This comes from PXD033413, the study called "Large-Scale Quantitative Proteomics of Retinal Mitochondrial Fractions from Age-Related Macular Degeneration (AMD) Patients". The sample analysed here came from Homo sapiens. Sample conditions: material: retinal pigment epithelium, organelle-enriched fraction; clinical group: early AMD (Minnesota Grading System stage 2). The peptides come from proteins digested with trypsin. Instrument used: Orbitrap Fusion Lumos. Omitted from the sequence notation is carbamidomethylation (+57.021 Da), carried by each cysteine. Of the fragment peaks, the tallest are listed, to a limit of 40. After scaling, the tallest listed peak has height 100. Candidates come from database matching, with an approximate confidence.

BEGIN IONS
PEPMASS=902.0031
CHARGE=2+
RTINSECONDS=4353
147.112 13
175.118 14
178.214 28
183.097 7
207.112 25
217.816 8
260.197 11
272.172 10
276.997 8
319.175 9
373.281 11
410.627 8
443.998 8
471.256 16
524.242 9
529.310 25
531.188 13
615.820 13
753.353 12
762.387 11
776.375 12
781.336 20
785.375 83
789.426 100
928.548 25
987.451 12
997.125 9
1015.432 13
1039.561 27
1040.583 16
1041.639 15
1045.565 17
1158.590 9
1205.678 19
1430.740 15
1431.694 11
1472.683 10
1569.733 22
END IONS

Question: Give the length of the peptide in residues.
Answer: The peptide is 16 residues long.

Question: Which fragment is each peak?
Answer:
147.112: y1 +K
260.197: y2 +I
373.281: y3 +L
928.548: y9
1041.639: y10 +I
471.256: b4
762.387: b6 +QY
1045.565: b9 +IAV
615.820: b11(2+) +QG
1430.740: b13 +AE

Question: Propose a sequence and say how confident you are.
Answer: KINDQYIAVQGAELIK [0.99]
Likely interfering peptide: SFPCGSEHLPYPLGSR, charge 2, m/z 902.43; its peaks: y1 175.118, y3 319.175, y5 529.310, y7 789.426, b9 1015.432